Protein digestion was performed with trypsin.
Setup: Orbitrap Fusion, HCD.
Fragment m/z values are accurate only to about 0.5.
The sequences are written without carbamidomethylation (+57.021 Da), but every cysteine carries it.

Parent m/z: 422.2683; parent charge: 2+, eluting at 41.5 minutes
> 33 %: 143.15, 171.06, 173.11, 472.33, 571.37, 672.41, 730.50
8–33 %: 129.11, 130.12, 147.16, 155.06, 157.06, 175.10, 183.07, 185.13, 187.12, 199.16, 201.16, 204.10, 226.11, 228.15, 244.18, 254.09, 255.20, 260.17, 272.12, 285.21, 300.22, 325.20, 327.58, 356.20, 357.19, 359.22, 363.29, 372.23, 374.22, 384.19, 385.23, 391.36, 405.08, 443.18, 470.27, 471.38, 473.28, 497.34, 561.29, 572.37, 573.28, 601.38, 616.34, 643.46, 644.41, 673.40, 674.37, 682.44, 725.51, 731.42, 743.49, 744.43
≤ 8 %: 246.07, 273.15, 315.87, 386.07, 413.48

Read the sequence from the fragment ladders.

The precursor sits at m/z 422.2683 with charge 2+, so the neutral mass is 842.522 Da.

y ladder (C-terminus first), start = water + proton (19.018):
y1 147.16: +128.14 = K/Q
y3 372.23: +225.07 = a gap consistent with K/Q + P
y4 471.38: +99.15 = V
y6 673.40: +202.02 = a gap consistent with A + M, or D + S, or T + T
y7 730.50: +57.10 = G
Interval from the last y ion to the full peptide (MH+): 113.03 = L/I

b-ion series, N-terminus onward, starting at 1.007 (a proton):
b2 171.06: +170.05 = a gap consistent with A + V, or G + L/I
b3 272.12: +101.06 = T
b5 472.33: +200.21 = a gap consistent with A + E, or L/I + S, or T + V
Step from the last b ion to MH+ less water: 353.19 = a stretch of undetermined residues

The complement of y 471.38 lies 101.04 from b 272.12: T

What the steps support is LGTTV<gap 225.07>(K/Q); they leave the rest open. Any L could be I.

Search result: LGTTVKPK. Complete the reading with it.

225.07: KP, 225.148 by calculation
Total: 842.523 Da calculated, 842.522 Da from the precursor.

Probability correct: 0.99
Marked peaks: 129.11 = y1-H2O, 143.15 = a2, 147.16 = y1, 171.06 = b2, 244.18 = y2 or a3, 254.09 = b3-H2O, 272.12 = b3, 372.23 = y3, 413.48 = precursor-H2O 2+, 471.38 = y4, 472.33 = b5, 473.28 = b5 13C, 673.40 = y6, 730.50 = y7, 731.42 = y7 13C